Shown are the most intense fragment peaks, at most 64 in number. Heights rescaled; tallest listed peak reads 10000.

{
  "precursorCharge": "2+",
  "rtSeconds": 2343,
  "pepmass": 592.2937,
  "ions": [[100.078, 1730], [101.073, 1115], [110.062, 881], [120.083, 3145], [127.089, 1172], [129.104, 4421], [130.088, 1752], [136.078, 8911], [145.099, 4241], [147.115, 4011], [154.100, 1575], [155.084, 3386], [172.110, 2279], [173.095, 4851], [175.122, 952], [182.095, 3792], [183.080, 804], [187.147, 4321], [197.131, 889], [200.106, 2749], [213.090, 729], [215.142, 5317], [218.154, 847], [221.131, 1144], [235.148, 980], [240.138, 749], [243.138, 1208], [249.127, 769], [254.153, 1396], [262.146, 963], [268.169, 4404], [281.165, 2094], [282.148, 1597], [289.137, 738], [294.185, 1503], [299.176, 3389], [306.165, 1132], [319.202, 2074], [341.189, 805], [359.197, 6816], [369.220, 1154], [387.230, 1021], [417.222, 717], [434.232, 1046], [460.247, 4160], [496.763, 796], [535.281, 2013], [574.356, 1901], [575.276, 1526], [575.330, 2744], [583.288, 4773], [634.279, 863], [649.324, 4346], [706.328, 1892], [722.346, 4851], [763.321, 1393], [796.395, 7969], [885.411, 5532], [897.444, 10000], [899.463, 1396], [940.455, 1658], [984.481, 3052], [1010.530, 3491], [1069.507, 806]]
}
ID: QAVYFDTPDK (99%)
Modifications: none | Intensity explained: 46% | Bond coverage: 8 of 9
Assigned peaks:
* 147.115 = y1+ +K
* 262.146 = y2+ +D
* 359.197 = y3+ +P
* 460.247 = y4+ +T
* 575.276 = y5+ +D
* 722.346 = y6+ +F
* 885.411 = y7+ +Y
* 984.481 = y8+ +V
* 200.106 = b2+ +QA
* 299.176 = b3+ +V
* 129.104 = y1-H2O+
* 130.088 = y1-NH3+
* 341.189 = y3-H2O+
* 182.095 = b2-H2O+
* 183.080 = b2-NH3+
* 281.165 = b3-H2O+
* 282.148 = b3-NH3+
* 706.328 = b6-H2O+
* 101.073 = a1+
* 172.110 = a2+
* 583.288 = precursor-H2O++
* 213.090 = int. PD
* 120.083 = imm. F
* 136.078 = imm. Y
Likely interfering peptide: ATLTFNTDTAK/2 at m/z 591.81, with b2+ 173.095, y2+ 218.154, y3+ 319.202, b4+ 387.230, y4+ 434.232, y5+ 535.281, y6+ 649.324, y7+ 796.395, y8+ 897.444, y9+ 1010.530

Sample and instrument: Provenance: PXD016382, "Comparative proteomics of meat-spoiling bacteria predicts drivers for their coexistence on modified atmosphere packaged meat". The sample: material: bacterial cells; medium: meat simulation medium; time: exponential growth phase. Proteins were digested with trypsin. The peptide ions were fragmented by HCD; the mass spectrometer was Q Exactive HF-X.